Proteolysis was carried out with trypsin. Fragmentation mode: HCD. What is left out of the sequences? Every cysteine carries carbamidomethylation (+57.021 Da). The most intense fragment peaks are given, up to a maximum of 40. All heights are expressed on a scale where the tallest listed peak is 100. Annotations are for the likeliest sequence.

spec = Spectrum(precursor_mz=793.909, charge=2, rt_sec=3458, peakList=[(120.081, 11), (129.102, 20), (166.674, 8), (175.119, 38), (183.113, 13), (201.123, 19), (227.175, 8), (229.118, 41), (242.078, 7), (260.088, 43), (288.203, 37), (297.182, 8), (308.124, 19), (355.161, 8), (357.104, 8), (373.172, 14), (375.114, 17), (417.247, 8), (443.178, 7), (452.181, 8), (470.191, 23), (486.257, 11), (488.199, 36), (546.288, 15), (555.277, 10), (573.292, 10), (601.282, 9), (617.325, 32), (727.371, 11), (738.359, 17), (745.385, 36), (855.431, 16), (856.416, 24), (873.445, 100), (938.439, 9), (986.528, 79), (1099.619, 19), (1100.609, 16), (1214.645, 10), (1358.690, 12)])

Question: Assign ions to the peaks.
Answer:
y7 873.445
y8 986.528
int(DSG) 260.088
b2 229.118
y1 175.119
y2 288.203
b5 488.199
y6 745.385
y5 617.325
y7-NH3 856.416
b5-H2O 470.191
y9 1099.619
a2 201.123
int(DSGD) 375.114
y7-H2O 855.431
y4 546.288
b4 373.172
y12 1358.690
y6-H2O 727.371
y10 1214.645
a6 573.292
b6 601.282
y3 417.247
b4-H2O 355.161
int(LL) 227.175
int(DSG-H2O) 242.078

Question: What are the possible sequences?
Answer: LDSGDLLQQAQ(+0.98)EIR
Confidence: 0.99

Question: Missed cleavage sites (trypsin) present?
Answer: None.

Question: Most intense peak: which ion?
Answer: That's y7 at m/z 873.445, in other words the last 7 residues (QQAQEIR), charge 1+.

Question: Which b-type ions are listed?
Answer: b2, b4, b5 and b6.

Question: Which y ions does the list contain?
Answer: y1, y2, y3, y4, y5, y6, y7, y8, y9, y10 and y12.